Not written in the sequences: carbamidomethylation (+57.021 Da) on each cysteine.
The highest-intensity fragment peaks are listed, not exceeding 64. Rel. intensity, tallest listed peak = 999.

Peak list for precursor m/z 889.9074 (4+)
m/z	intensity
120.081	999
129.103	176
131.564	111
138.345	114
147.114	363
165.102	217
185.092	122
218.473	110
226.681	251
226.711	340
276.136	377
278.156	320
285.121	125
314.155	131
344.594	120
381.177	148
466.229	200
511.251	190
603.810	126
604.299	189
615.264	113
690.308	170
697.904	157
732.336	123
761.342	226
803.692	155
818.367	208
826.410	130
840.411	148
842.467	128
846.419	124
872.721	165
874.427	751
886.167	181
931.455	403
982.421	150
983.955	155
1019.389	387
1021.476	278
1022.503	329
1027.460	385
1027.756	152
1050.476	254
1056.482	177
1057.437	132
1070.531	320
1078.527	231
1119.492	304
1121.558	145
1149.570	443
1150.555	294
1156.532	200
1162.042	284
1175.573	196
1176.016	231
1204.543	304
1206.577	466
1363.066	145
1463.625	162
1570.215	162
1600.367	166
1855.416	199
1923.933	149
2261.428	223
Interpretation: FRCPEALFQPSFLGMESCGIHETTFNSIMK with a sodium ion in place of a proton (+21.982 Da); the site is not settled
Confidence in the match: 40%
Runners-up: none in contention
Observed mass: 3555.600 Da
Fragment matches: 147.114 is y1 | 278.156 is y2 | 1070.531 is y9 | 604.299 is y10++ | 982.421 is y17++ | 1204.543 is y21++ | 690.308 is b5 | 761.342 is b6 | 381.177 is b6++ | 874.427 is b7 | 511.251 is b8++ | 1149.570 is b9 | 872.721 is b22+++ | 129.103 is y1-H2O | 732.336 is b12-NH3++ | 1121.558 is a9 | 120.081 is immonium F

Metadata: This sample is of Homo sapiens origin. Sample conditions: strain: HEK293T; material: nuclear extract; extract: pull-down with biotinylated G4-containing core promoter DNA; treatment: vehicle (DMSO). enzyme=trypsin. The peptide ions were fragmented by HCD; the mass spectrometer was Orbitrap Exploris 480.